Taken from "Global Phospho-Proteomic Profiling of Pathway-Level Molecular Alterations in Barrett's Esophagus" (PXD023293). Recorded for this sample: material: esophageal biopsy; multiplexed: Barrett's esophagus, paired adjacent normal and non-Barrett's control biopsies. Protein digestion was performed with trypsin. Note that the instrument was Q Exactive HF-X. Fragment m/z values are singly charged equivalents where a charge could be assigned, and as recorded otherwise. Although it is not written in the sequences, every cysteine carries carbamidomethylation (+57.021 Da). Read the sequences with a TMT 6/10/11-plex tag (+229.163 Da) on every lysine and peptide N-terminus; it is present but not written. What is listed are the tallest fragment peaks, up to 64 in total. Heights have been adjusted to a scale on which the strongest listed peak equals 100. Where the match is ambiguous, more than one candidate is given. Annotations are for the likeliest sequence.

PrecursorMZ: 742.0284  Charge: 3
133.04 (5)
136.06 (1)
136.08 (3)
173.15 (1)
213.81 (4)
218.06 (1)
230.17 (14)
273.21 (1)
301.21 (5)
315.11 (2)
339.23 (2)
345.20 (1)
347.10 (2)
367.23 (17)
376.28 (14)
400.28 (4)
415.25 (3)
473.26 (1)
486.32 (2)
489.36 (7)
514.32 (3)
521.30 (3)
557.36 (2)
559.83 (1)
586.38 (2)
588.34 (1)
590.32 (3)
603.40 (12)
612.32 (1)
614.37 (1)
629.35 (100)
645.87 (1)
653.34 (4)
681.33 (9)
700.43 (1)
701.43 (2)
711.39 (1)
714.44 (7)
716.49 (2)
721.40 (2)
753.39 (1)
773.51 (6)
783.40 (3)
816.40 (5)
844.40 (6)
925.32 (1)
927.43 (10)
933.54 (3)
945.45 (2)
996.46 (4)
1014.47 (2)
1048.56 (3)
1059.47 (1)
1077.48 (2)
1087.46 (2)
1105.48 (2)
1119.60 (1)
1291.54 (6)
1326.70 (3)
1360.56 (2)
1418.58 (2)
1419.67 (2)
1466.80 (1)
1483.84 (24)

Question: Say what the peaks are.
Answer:
376.28 → y1 +K
489.36 → y2 +L
603.40 → y3 +N
716.49 → y4 +L
773.51 → y5 +G
933.54 → y6 +C
1048.56 → y7 +D
1119.60 → y8 +A
367.23 → b1 +H
521.30 → b3 +PG
681.33 → b4 +C
844.40 → b5 +Y
945.45 → b6 +T
1105.48 → b7 +C
1291.54 → b9 +AD
586.38 → y3-NH3
927.43 → b6-H2O
1087.46 → b7-H2O
339.23 → a1
653.34 → a4
816.40 → a5
1077.48 → a7
315.11 → int PGC
347.10 → int CAD
133.04 → Imm-C(cam)
136.08 → Imm-Y
230.17 → whole tag

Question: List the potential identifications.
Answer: HPGCYTCADCGLNLK
Chance of being right: 99%
Other possibilities: none in contention

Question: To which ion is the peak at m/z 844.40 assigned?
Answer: At m/z 844.40: b5, corresponding to the first 5 residues (HPGCY), charge 1+.

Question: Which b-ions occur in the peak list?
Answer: b1, b3, b4, b5, b6, b7 and b9.